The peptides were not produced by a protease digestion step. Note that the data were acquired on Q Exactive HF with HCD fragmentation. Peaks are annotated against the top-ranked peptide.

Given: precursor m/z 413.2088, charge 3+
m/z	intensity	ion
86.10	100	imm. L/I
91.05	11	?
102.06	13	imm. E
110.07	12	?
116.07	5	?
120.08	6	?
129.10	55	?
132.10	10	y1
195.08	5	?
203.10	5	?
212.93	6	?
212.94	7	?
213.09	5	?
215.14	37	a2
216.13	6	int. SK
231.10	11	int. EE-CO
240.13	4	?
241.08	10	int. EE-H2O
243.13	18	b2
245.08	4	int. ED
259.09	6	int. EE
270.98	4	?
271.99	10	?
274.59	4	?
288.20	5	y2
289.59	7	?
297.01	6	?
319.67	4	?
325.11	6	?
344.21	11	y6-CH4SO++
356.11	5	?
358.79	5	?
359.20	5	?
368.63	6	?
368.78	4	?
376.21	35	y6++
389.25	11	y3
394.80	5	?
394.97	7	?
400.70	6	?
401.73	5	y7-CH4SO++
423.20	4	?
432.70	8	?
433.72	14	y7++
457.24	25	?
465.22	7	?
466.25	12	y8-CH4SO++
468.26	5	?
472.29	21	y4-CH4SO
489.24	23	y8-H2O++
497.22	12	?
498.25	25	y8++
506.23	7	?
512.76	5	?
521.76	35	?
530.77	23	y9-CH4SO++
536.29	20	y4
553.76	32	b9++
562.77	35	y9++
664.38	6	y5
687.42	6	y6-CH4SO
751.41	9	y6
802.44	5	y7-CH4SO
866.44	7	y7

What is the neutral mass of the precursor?
1236.605 Da; that is (m/z − 1.00728) times 3.

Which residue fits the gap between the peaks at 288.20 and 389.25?
The match is threonine (T): gap 101.05, residue mass 101.05.

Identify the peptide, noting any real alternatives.
LEEDSKM(+15.99)TRL [very high, 99%]

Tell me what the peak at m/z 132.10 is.
m/z 132.10 is y1: the last residue (L), charge 1+.